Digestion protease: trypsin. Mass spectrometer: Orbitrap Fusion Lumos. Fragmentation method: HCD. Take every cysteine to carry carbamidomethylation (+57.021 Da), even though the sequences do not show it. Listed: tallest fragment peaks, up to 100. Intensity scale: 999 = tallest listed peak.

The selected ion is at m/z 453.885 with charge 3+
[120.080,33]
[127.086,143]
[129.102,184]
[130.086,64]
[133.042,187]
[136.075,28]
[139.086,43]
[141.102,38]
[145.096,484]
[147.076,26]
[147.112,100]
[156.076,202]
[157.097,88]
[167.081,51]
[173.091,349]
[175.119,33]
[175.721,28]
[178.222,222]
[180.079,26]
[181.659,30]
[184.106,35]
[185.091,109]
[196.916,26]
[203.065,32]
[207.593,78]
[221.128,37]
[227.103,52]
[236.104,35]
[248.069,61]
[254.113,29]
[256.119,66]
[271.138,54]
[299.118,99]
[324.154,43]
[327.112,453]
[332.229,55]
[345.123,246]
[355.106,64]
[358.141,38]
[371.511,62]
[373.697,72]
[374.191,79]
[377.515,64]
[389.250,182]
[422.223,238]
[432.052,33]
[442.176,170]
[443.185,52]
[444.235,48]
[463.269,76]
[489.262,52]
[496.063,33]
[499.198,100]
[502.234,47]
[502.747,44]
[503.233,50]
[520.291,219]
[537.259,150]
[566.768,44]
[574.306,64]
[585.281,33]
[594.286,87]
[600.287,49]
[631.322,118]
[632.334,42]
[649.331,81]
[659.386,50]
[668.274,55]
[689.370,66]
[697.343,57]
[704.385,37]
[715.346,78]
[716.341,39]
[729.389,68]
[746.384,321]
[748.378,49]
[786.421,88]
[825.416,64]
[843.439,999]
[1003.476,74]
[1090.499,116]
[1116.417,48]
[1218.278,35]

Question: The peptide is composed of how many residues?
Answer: Peptide length = 11 residues.

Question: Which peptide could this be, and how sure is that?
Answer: {"ATPSCPPEMK[GG]K": "very high, 99%"}

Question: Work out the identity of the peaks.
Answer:
129.102: y(1)-18
130.086: y(1)-17
133.042: immonium C(cam)
145.096: a(2)
147.112: y(1)
157.097: internal-PS-28
167.081: internal-PS-18
173.091: b(2)
185.091: internal-PS
227.103: internal-PE
248.069: internal-SC
324.154: internal-PPE
327.112: internal-PSC-18
345.123: internal-PSC
358.141: internal-PEM
373.697: y(5)^2
389.250: y(2)
422.223: y(6)^2
442.176: internal-PSCP
499.198: b(5)-18
502.234: y(7)^2
520.291: y(3)
585.281: y(9)-18^2
594.286: y(9)^2
631.322: y(4)-18
649.331: y(4)
668.274: internal-PSCPPE
746.384: y(5)
825.416: y(6)-18
843.439: y(6)
1003.476: y(7)
1090.499: y(8)

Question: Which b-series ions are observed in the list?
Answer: b2.

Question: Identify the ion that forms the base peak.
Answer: What appears at m/z 843.439 is y(6), namely the last 6 residues (PPEMKK), charge 1+.

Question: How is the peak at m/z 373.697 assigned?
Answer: The peak at m/z 373.697 is y(5)^2: the last 5 residues (PEMKK), charge 2+.